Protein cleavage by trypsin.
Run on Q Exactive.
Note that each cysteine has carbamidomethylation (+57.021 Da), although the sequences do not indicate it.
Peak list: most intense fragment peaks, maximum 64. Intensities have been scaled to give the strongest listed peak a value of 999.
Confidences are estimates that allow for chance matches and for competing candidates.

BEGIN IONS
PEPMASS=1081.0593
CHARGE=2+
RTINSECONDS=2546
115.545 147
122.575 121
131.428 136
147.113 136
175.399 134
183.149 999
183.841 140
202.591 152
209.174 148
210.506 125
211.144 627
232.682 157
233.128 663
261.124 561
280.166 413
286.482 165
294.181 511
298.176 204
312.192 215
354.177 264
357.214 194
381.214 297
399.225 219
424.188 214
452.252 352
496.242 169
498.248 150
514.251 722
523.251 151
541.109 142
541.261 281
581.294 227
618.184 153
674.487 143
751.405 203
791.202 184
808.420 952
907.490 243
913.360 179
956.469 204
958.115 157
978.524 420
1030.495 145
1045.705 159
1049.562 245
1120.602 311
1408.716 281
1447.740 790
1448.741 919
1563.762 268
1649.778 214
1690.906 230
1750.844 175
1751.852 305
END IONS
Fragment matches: 147.11 is y1 | 280.17 is b3-H2O | 294.18 is y2 | 298.18 is b3 | 312.19 is int. PIT | 381.21 is y3 | 399.23 is int. SPIT | 452.25 is y4 | 514.25 is int. PITSD | 541.26 is int. PTEAAA | 581.29 is y5 | 751.41 is y7 | 808.42 is y8 | 907.49 is y9 | 978.52 is y10 | 1049.56 is y11 | 1120.60 is y12 | 1447.74 is y15 | 1448.74 is y15 isotope | 1750.84 is y18 | 1751.85 is y18 isotope
Candidates:
- LSPITSDPTEAAAVGAVEASFK | almost certain, 98%
Monoisotopic mass: 2160.0950 Da; Bond coverage: 14 of 21; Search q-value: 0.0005; Order taken from the database: L1-P3, T5-D7, P8-E10, A16-V17